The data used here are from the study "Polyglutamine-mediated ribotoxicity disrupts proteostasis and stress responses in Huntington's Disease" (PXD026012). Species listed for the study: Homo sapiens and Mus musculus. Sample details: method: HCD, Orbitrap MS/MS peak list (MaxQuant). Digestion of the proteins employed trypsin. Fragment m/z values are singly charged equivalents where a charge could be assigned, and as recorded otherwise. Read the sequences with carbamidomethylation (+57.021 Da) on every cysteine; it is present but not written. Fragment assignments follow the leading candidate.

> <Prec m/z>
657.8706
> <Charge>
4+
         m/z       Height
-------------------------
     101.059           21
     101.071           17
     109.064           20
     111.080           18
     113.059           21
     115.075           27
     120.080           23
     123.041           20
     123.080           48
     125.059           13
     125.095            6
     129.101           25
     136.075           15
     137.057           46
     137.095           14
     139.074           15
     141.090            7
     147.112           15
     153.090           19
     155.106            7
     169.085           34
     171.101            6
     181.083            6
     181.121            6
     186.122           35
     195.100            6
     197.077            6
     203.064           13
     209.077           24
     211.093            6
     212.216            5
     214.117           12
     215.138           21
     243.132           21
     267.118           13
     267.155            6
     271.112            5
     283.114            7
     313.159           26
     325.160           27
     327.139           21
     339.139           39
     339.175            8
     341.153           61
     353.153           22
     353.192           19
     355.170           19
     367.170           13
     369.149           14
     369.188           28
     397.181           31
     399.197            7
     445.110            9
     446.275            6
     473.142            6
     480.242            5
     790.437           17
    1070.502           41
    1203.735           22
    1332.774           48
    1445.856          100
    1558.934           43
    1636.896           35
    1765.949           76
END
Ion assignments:
* 147.112 = y1 +K
* 1203.735 = y10
* 1332.774 = y11 +E
* 1445.856 = y12 +I
* 1558.934 = y13 +I
* 243.132 = b2 +LE
* 1070.502 = b10
* 129.101 = y1-H2O
* 215.138 = a2
* 101.071 = immonium Q
* 136.075 = immonium Y
Likeliest peptide: LEQKGAEADQIIEYLKQQVALLK [fairly high]
Formula: C118H198N30O37 | Monoisotopic mass: 2627.4534 Da | Error: -0.0 ppm | Share of listed intensity explained: 27% | Protein match: Aminoacyl tRNA synthase complex-interacting multifunctional protein 1 (Aimp1, P31230) | Order not fixed by the main ion series: L1-E2, Q3-Q10, Y14-L22